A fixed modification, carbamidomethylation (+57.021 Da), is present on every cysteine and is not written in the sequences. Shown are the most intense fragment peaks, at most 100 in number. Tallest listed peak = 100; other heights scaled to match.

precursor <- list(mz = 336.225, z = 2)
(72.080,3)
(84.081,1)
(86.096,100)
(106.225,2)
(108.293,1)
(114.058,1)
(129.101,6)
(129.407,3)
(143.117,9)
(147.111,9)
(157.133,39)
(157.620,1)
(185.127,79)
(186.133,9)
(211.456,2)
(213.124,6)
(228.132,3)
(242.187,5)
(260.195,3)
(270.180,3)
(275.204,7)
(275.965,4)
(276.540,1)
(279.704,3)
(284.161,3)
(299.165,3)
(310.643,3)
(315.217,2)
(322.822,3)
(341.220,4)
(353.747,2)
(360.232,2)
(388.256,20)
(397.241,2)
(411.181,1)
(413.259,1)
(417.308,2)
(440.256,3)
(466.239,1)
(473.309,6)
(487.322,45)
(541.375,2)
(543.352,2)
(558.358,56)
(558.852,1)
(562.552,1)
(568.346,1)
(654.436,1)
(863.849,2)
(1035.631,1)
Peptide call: IAVGALK
Confidence: confident
Mods: none | Calculated mass: 670.4378 Da | Matched intensity: 79% | Bonds covered: 6 of 6 | Precursor neutral mass: 670.435 Da | Order taken from the database: none
Labelled peaks:
| m/z | ion |
|---|---|
| 72.080 | Imm-V |
| 84.081 | Imm-K-NH3 |
| 86.096 | Imm-L/I |
| 129.101 | y1-H2O |
| 147.111 | y1 |
| 157.133 | a2 |
| 185.127 | b2 |
| 228.132 | int AVG |
| 242.187 | y2-H2O |
| 260.195 | y2 |
| 341.220 | b4 |
| 388.256 | y4 |
| 487.322 | y5 |
| 558.358 | y6 |

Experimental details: The enzyme used for digestion was trypsin. Note that fragmentation was by CID.